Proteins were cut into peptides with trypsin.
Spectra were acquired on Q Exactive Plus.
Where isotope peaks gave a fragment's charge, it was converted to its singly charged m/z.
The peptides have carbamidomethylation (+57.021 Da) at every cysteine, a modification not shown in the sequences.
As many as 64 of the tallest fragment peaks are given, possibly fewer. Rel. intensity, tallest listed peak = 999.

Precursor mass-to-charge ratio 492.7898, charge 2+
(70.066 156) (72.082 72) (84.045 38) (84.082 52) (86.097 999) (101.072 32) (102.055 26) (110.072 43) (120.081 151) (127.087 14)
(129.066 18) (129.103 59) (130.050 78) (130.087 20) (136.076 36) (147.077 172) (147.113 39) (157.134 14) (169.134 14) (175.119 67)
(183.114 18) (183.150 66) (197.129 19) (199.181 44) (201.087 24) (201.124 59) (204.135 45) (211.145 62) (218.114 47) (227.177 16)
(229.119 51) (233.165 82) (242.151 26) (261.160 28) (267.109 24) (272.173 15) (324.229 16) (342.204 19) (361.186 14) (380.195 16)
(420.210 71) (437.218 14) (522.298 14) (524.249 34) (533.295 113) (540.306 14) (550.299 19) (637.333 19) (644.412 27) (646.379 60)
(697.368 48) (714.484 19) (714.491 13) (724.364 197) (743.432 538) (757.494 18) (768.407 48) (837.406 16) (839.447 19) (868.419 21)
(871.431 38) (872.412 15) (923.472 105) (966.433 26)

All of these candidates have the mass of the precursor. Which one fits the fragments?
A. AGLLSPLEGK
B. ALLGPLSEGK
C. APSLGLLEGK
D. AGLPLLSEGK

Option: D; peptide: AGLPLLSEGK. In terms of matched b and y ions, the counts are 5 for A, 4 for B, 2 for C and 8 for D.

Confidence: near certain
Peak assignments: [(70.07, "imm P"), (84.05, "imm E-H2O"), (84.08, "imm K-NH3"), (86.10, "imm L/I"), (101.07, "a(2)+"), (102.06, "imm E"), (129.07, "b(2)+"), (129.10, "y(1)-H2O+"), (130.09, "y(1)-NH3+"), (147.11, "y(1)+"), (183.11, "internal-LS-H2O"), (183.15, "internal-LP-CO"), (199.18, "internal-LL-CO"), (201.12, "internal-LS"), (204.14, "y(2)+"), (211.15, "internal-LP"), (227.18, "internal-LL"), (242.15, "b(3)+"), (324.23, "internal-LPL"), (420.21, "y(4)+"), (533.30, "y(5)+"), (540.31, "internal-PLLSE"), (646.38, "y(6)+"), (743.43, "y(7)+")]